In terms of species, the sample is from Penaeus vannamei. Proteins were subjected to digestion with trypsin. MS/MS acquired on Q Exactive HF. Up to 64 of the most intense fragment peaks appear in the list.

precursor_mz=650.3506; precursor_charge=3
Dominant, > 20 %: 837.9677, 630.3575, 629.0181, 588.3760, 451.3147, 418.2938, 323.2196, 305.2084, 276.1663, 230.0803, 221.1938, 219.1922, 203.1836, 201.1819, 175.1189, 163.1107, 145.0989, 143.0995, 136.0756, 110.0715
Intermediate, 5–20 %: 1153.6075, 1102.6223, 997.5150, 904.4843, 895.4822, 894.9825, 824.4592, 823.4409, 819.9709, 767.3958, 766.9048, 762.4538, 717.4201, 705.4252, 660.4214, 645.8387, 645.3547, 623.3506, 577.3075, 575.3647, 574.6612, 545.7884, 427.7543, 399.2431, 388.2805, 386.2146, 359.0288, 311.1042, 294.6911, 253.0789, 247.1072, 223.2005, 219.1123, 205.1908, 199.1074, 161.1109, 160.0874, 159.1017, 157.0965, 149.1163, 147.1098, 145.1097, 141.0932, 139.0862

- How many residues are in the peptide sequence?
  10 residues in total.

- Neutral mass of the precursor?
  1948.030 Da. Working: subtract the proton mass 1.00728 from the m/z, then multiply by 3.

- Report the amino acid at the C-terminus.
  Lysine, written K.

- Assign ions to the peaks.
  - y1 +K[+304.2054], 451.3147
- y2 +H, 588.3760
- y2²⁺, 294.6911
- y3 +E, 717.4201
- y4²⁺ +K[+304.2054], 575.3647
- y7²⁺ +NIF, 762.4538
- y8²⁺ +D, 819.9709
- b2 +YM[+15.9949], 311.1042
- b2-CH4SO, 247.1072
- prec-CH4SO³⁺, 629.0181
- Imm-H, 110.0715
- Imm-Y, 136.0756

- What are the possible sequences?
  YM[+15.9949]DNIFK[+304.2054]EHK[+304.2054]
Probability correct: 99%